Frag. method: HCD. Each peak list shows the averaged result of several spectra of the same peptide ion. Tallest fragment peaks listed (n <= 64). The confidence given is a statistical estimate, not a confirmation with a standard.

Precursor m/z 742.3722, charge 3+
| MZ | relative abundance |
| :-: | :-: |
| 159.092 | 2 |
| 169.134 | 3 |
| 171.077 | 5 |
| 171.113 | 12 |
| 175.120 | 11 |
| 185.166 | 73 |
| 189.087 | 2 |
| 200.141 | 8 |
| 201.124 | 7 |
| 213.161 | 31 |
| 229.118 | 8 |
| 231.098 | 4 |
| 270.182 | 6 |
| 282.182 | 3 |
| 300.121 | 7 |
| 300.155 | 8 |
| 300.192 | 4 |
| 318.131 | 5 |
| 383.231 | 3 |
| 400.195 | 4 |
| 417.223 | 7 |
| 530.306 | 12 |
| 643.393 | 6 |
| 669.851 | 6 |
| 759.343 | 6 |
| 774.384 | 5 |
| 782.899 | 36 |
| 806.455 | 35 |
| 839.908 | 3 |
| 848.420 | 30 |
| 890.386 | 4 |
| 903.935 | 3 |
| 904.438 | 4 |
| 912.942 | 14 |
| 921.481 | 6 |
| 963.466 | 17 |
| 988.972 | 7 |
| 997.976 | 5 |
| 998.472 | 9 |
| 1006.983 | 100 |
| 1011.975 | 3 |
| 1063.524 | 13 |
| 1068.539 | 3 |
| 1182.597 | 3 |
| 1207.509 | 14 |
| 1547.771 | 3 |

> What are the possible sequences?
VLSTEMPERNFDYLLNQR
Assignment confidence: 99%

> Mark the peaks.
* 175.120 = y1
* 417.223 = y3
* 530.306 = y4
* 643.393 = y5
* 806.455 = y6
* 921.481 = y7
* 1182.597 = y9
* 669.851 = y10++
* 782.899 = y12++
* 912.942 = y14++
* 963.466 = y15++
* 1006.983 = y16++
* 1063.524 = y17++
* 213.161 = b2
* 300.192 = b3
* 400.195 = y3-NH3
* 1547.771 = y12-NH3
* 774.384 = y12-NH3++
* 903.935 = y14-H2O++
* 997.976 = y16-H2O++
* 998.472 = y16-NH3++
* 282.182 = b3-H2O
* 383.231 = b4-H2O
* 185.166 = a2
* 171.077 = internal-ST-H2O
* 189.087 = internal-ST
* 201.124 = internal-LS
* 231.098 = internal-TE
* 300.121 = internal-STE-H2O
* 318.131 = internal-STE
* 759.343 = internal-PERNFD
* 904.438 = y14-H2O++ isotope

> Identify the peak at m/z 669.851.
That peak, m/z 669.851, is y10++: the last 10 residues (RNFDYLLNQR), charge 2+.

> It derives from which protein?
Aromatic-amino-acid aminotransferase (tyrB, P04693), residues 329 to 346.

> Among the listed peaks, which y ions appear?
y1, y3, y4, y5, y6, y7, y9, y10, y12, y14, y15, y16 and y17.

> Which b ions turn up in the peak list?
b2 and b3.